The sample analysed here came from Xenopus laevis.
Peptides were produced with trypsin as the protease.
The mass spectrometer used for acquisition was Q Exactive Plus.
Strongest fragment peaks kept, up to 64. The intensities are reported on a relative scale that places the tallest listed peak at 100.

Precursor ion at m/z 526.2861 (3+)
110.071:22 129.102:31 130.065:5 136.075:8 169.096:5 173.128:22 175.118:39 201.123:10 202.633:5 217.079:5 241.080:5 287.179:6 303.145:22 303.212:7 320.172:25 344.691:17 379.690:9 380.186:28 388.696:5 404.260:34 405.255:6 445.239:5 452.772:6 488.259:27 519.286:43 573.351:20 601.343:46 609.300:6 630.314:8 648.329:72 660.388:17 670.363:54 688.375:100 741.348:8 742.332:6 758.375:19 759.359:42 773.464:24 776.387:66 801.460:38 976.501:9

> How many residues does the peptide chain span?
A total of 13 residues.

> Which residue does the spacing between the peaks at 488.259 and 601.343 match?
They sit 113.084 apart, and that matches leucine or isoleucine (L/I) (residue mass 113.084).

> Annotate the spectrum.
- Y immonium, 136.075
- internal-PA, 169.096
- internal-LS-CO, 173.128
- y1, 175.118
- internal-LS, 201.123
- y3²⁺, 202.633
- internal-DT, 217.079
- b2-NH3, 303.145
- y2, 303.212
- b2, 320.172
- b6²⁺, 344.691
- y6-H2O²⁺, 379.690
- y6-NH3²⁺, 380.186
- y6²⁺, 388.696
- y3, 404.260
- y7²⁺, 445.239
- b4, 488.259
- y4, 519.286
- a5, 573.351
- b5, 601.343
- y5-H2O, 630.314
- y5, 648.329
- b6-H2O, 670.363
- b6, 688.375
- y6-H2O, 758.375
- y6-NH3, 759.359
- a7, 773.464
- y6, 776.387
- b7, 801.460
- y8, 976.501

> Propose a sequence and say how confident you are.
1. YRPALSLQEDTKR, almost certain, 99%

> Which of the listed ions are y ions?
y1, y2, y3, y4, y5, y6, y7 and y8.

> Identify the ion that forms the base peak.
m/z 688.375 is b6: the first 6 residues (YRPALS), charge 1+.

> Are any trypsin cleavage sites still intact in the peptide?
1, located after K12.

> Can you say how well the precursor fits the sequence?
The expected m/z is 526.2862, making the error -0.3 ppm.